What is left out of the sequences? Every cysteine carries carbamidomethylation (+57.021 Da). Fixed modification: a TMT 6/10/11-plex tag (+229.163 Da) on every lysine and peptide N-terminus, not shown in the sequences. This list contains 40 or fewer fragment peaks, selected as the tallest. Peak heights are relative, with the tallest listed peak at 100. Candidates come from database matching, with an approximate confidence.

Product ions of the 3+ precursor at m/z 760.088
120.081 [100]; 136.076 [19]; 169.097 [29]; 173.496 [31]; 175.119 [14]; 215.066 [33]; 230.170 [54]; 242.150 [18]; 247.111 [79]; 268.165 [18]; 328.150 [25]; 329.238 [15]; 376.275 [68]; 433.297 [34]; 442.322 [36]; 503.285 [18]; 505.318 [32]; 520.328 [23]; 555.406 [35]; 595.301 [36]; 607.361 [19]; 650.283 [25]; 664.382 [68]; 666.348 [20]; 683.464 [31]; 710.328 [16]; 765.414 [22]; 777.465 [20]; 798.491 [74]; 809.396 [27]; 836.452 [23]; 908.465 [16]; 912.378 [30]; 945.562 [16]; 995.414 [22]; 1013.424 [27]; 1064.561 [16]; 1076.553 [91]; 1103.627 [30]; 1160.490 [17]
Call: VILQDFTGVPAVVDFAAMR (near certain)
Formula: C102[13C]4H169N24[15N]O28S
Monoisotopic mass: 2277.2394 Da
Intensity explained: 49%
Bond coverage: 13 of 18
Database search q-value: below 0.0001
Organism: Sus scrofa
Matched peaks: 120.081 -> Imm-F; 1076.553 -> y10; 798.491 -> b5; 230.170 -> intact tag; 442.322 -> b2; 595.301 -> y5; 555.406 -> b3; 683.464 -> b4; 1103.627 -> b8; 169.097 -> int(PA); 809.396 -> y7; 268.165 -> int(VPA); 242.150 -> int(LQ); 908.465 -> y8; 710.328 -> y6; 945.562 -> b6; 329.238 -> b1; 175.119 -> y1

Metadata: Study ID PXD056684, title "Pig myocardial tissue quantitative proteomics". The sample under study is from Sus scrofa domesticus. Protease used: trypsin. Instrument: Orbitrap Fusion (fragmentation by HCD).